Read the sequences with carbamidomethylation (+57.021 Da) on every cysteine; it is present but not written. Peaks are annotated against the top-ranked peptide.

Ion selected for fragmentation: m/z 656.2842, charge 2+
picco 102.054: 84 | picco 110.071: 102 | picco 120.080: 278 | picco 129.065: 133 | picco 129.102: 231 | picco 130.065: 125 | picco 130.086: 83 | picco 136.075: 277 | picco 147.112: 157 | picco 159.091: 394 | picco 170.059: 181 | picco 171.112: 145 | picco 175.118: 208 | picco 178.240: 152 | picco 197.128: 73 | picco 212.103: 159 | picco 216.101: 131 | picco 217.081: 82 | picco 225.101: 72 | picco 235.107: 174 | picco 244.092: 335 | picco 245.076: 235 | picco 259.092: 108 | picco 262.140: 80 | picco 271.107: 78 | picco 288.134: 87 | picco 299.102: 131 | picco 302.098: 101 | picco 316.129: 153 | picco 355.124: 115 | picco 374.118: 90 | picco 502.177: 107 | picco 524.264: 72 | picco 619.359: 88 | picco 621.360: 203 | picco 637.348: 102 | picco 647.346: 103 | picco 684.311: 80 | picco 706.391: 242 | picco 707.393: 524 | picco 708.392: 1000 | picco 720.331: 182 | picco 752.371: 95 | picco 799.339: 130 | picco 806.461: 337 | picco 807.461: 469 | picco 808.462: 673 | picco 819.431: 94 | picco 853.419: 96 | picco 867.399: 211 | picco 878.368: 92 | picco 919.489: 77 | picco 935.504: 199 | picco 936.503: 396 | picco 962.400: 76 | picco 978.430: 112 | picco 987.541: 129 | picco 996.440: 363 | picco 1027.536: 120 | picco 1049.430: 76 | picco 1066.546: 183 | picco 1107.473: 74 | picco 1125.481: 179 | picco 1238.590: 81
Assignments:
W immonium 159.091
y8 996.440
F immonium 120.080
y1-H2O 129.102
y7 867.399
y6 720.331
y9 1125.481
y1 147.112
b2 316.129
y8-H2O 978.430
a2 288.134
E immonium 102.054
y1-NH3 130.086
y2 262.140
y9-H2O 1107.473
Sequence: WEEFSNWADK
Probability correct: 0.99
PTMs: none; Molecular formula: C61H78N14O19; Calculated mass: 1310.5568 Da; Share of listed intensity explained: 23%; Backbone bonds with an ion: 6 of 9; Observed mass: 1310.554 Da; Order taken from the database: S5-A8
Likely also present: ADDGTTDLYWR [z=2] - y1 175.118, b3 302.098, y3 524.264, y4 637.348, y5 752.371, y6 853.419

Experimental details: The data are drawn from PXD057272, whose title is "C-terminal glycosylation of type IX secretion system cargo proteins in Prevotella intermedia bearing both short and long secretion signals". This one is from Prevotella intermedia ATCC 25611 = DSM 20706. Sample details: strain: ATCC 25611; medium: brain-heart infusion and tryptic soy broth with hemin, vitamin K and cysteine; time: 24 h growth. Proteins were cut into peptides with trypsin. These are HCD spectra acquired on Orbitrap Fusion Lumos.